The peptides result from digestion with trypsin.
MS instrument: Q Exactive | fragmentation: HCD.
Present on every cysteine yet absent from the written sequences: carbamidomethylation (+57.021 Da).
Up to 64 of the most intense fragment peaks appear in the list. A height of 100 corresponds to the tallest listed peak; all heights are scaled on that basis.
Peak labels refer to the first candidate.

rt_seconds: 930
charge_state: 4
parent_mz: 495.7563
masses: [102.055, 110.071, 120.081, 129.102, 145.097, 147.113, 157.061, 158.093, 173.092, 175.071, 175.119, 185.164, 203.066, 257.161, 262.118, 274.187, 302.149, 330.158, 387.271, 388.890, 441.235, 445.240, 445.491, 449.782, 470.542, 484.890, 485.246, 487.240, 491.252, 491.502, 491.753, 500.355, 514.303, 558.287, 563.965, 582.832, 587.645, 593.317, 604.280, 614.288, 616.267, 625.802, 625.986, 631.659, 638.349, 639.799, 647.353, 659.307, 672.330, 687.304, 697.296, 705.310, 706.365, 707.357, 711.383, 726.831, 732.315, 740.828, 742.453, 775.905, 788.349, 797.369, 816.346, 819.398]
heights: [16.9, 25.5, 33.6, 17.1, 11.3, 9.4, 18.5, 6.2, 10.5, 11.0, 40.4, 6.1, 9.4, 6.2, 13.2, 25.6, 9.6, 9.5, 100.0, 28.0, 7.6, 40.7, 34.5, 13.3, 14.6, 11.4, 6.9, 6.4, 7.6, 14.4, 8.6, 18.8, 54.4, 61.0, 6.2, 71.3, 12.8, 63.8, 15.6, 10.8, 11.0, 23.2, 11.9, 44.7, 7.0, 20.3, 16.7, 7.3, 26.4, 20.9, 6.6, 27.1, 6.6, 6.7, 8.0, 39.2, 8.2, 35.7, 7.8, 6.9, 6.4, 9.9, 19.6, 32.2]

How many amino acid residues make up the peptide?
18 residues.

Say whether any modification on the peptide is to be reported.
Nope.

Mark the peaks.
{"102.055": "imm(E)", "110.071": "imm(H)", "158.093": "y1-NH3+", "175.071": "a2+", "175.119": "y1+", "203.066": "b2+", "257.161": "y2-NH3+", "274.187": "y2+", "387.271": "y3+", "388.890": "y10+++", "445.240": "y16++++", "445.491": "y16++++ isotope", "449.782": "y8++", "470.542": "b13+++", "491.252": "precursor-H2O++++", "491.502": "precursor-NH3++++", "491.753": "precursor-NH3++++ isotope", "500.355": "y4+", "514.303": "y9++", "582.832": "y10++", "593.317": "y16+++", "616.267": "b6+", "631.659": "y17+++", "638.349": "y11-H2O++", "647.353": "y11++", "659.307": "a7+", "687.304": "b7+", "705.310": "b13++", "711.383": "y13++", "732.315": "b14-NH3++", "740.828": "b14++", "742.453": "y7+", "775.905": "y14++", "788.349": "a8+", "797.369": "b15++", "816.346": "b8+"}

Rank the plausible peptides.
SDAREGAEHERGNAILVR, very strong